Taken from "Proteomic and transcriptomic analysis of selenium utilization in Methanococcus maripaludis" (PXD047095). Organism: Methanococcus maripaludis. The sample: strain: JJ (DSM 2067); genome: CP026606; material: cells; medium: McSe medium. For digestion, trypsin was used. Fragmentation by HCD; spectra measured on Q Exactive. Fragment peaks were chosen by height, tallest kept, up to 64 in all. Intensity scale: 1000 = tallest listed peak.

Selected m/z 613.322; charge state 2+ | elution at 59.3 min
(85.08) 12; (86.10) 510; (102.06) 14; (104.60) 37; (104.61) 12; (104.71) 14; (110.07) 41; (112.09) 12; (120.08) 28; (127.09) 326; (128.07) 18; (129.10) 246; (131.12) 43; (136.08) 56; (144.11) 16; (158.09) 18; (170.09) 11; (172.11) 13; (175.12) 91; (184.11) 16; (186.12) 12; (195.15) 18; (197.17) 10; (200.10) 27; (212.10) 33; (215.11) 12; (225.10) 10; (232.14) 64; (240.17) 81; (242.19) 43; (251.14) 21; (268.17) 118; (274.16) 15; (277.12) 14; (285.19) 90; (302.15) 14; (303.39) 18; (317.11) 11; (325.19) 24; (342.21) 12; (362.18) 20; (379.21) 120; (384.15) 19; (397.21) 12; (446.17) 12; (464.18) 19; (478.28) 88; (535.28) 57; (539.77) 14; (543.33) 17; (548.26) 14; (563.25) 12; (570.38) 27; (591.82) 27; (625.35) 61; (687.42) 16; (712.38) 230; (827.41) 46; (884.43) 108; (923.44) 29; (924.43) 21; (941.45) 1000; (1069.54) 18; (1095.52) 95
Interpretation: (+43.01)-LKGGDSFVFGR
Estimated confidence: 0.50
Competing matches: LK(+43.01)GGDSFVFGR [0.35]
The site of the modification is ambiguous.
Peak labels (best match): 175.12 [y1], 232.14 [y2], 379.21 [y3], 478.28 [y4], 625.35 [y5], 712.38 [y6], 827.41 [y7], 884.43 [y8], 941.45 [y9], 1069.54 [y10], 535.28 [y10(2+)], 285.19 [b2], 342.21 [b3], 158.09 [y1-NH3], 215.11 [y2-NH3], 362.18 [y3-NH3], 923.44 [y9-H2O], 924.43 [y9-NH3], 268.17 [b2-NH3], 325.19 [b3-NH3], 129.10 [a1], 186.12 [int KG], 317.11 [int GGDS], 86.10 [immonium L/I], 112.09 [immonium R-NH3], 120.08 [immonium F]